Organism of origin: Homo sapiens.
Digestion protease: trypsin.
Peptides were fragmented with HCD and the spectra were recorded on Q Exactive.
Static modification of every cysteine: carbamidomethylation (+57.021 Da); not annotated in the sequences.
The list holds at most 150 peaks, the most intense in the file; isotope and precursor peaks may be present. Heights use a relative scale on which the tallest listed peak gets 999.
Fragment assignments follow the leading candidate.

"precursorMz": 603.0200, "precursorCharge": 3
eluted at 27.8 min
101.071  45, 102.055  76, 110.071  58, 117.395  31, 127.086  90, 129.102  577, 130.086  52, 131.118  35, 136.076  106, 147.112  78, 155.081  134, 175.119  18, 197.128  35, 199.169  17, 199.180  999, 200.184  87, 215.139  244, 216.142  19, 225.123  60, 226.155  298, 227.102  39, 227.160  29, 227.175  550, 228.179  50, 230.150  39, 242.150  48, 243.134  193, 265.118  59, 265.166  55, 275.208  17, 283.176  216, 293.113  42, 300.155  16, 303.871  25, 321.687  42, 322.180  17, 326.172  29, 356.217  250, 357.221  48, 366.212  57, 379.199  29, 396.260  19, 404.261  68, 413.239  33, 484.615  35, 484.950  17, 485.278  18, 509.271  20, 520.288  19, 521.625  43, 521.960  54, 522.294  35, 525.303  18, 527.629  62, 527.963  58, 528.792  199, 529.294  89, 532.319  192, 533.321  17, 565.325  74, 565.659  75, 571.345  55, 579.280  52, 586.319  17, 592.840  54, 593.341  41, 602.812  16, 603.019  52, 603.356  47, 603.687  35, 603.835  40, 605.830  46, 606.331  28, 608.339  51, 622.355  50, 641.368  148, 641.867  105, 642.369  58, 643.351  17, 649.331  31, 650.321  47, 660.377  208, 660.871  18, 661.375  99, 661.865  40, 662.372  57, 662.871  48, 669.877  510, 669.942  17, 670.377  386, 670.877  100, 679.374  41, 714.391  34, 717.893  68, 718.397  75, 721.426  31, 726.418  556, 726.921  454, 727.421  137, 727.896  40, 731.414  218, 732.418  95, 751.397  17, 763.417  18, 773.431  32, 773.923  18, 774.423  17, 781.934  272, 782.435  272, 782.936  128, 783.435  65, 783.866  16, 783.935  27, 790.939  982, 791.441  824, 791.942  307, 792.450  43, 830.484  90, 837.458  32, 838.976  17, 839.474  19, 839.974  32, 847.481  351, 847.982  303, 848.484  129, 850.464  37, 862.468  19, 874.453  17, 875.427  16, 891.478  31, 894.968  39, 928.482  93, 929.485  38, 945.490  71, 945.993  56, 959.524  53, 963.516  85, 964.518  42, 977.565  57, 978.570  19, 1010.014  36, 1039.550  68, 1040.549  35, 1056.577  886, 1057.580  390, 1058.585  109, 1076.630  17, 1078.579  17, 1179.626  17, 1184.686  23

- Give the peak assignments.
  imm Q = 101.071 | imm E = 102.055 | int GP-CO = 127.086 | y1-H2O = 129.102 | y1-NH3 = 130.086 | y1 = 147.112 | int GP = 155.081 | a2 = 199.180 | a2 iso1 = 200.184 | int LE-CO = 215.139 | int LE-CO iso1 = 216.142 | int LE-H2O = 225.123 | int PK = 226.155 | int PE = 227.102 | int PK iso1 = 227.160 | b2 = 227.175 | b2 iso1 = 228.179 | int LE = 243.134 | int GPK = 283.176 | int ELG = 300.155 | y5-H2O^2 = 321.687 | y5-NH3^2 = 322.180 | int PEV = 326.172 | b3 = 356.217 | b3 iso1 = 357.221 | y6^2 = 366.212 | int LGPK = 396.260 | y3 = 404.261 | int LELG = 413.239 | y13^3 = 484.615 | y13^3 iso1 = 484.950 | y14^3 = 527.629 | y14^3 iso1 = 527.963 | y9^2 = 528.792 | y9^2 iso1 = 529.294 | y4 = 532.319 | y4 iso1 = 533.321 | y15^3 = 565.325 | y15^3 iso1 = 565.659 | y10^2 = 592.840 | y10^2 iso1 = 593.341 | parent^3 = 603.019 | parent^3 iso1 = 603.356 | parent^3 iso2 = 603.687 | int PKPEVA = 622.355 | y11^2 = 641.368 | y11^2 iso1 = 641.867 | y11^2 iso2 = 642.369 | y5-NH3 = 643.351 | y5 = 660.377 | y5 iso1 = 661.375 | y5 iso2 = 662.372 | y12^2 = 669.877 | y12^2 iso1 = 670.377 | y12^2 iso2 = 670.877 | y6-NH3 = 714.391 | y13^2 = 726.418 | y13^2 iso1 = 726.921 | y13^2 iso2 = 727.421 | y6 = 731.414 | y6 iso1 = 732.418 | y14-H2O^2 = 781.934 | y14-H2O^2 iso1 = 782.435 | y14-H2O^2 iso2 = 782.936 | y14-H2O^2 iso3 = 783.435 | y14^2 = 790.939 | y14^2 iso1 = 791.441 | y14^2 iso2 = 791.942 | y14^2 iso3 = 792.450 | y7 = 830.484 | y15-NH3^2 = 838.976 | y15-NH3^2 iso1 = 839.474 | y15-NH3^2 iso2 = 839.974 | y15^2 = 847.481 | y15^2 iso1 = 847.982 | y15^2 iso2 = 848.484 | y8 = 959.524 | b9 = 977.565 | b9 iso1 = 978.570 | y9-NH3 = 1039.550 | y9-NH3 iso1 = 1040.549 | y9 = 1056.577 | y9 iso1 = 1057.580 | y9 iso2 = 1058.585 | b10 = 1076.630

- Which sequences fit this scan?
  LLELGPKPEVAQQTRK - almost certain, 99%